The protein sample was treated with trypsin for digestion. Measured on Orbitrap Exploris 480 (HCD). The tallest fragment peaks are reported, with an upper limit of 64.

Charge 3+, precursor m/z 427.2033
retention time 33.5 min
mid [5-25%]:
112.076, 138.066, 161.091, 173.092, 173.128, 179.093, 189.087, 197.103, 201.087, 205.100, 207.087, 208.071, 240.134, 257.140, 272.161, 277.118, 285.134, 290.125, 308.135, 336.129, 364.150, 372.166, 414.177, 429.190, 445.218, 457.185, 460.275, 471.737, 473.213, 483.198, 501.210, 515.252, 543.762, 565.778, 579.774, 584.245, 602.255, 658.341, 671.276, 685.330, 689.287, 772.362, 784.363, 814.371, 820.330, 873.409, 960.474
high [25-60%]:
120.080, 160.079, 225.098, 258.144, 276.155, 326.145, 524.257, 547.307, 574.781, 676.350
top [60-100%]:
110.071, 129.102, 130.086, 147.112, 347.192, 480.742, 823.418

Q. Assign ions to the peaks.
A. 147.11 is y1 +K, 276.16 is y2 +E, 347.19 is y3 +A, 460.28 is y4 +I, 547.31 is y5 +S, 676.35 is y6 +E, 823.42 is y7 +F, 960.47 is y8 +H, 480.74 is y8++, 524.26 is y9++ +S, 574.78 is y10++ +T, 457.19 is b4, 820.33 is b7 +FES, 129.10 is y1-H2O, 130.09 is y1-NH3, 258.14 is y2-H2O, 658.34 is y6-H2O, 471.74 is y8-H2O++, 515.25 is y9-H2O++, 565.78 is y10-H2O++, 205.10 is a2, 429.19 is a4, 161.09 is int(TS-CO), 173.09 is int(AE-CO), 189.09 is int(TS), 197.10 is int(SH-CO), 201.09 is int(AE), 207.09 is int(SH-H2O), 225.10 is int(SH), 257.14 is int(HF-CO), 272.16 is int(SIA), 277.12 is int(FE), 285.13 is int(HF), 308.14 is int(TSH-H2O), 326.15 is int(TSH), 364.15 is int(FES), 372.17 is int(SHF), 414.18 is int(HFE), 473.21 is int(TSHF), 501.21 is int(SHFE), 110.07 is H immonium, 120.08 is F immonium

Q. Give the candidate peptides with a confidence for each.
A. MTSHFESIAEK, 99%

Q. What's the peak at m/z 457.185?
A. The identity of the m/z 457.185 peak is b4: the first 4 residues (MTSH), charge 1+.

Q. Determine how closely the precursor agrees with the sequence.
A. The m/z calculates to 427.2044, so the error is -2.6 ppm.

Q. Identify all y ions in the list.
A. y1, y2, y3, y4, y5, y6, y7, y8, y9 and y10.